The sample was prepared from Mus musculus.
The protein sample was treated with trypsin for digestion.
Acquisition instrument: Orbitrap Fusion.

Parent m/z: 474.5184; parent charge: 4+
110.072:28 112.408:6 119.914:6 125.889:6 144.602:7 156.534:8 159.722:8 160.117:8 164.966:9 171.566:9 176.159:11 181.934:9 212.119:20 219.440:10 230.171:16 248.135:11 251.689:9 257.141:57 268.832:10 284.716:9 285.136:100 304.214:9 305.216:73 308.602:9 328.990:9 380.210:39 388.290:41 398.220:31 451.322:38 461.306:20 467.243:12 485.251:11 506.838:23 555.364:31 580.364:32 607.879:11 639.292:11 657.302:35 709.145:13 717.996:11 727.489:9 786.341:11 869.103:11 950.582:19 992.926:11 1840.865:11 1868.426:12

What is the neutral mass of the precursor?
1894.044 Da, which is the difference m/z − 1.00728 multiplied by 4.

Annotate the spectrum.
y1 +K(tmtpro) = 451.322; y2 +E = 580.364; y3++ +K(tmtpro) = 506.838; y4++ +P = 555.364; b2 +HF = 285.136; b3 +I = 398.220; b4 +S = 485.251; b6 +GD = 657.302; b7 +E = 786.341; b3-H2O = 380.210; b4-H2O = 467.243; b6-H2O = 639.292; a2 = 257.141; imm(H) = 110.072; intact tag = 305.216

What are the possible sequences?
HFISGDEPK(tmtpro)EK(tmtpro)
Probability: 99%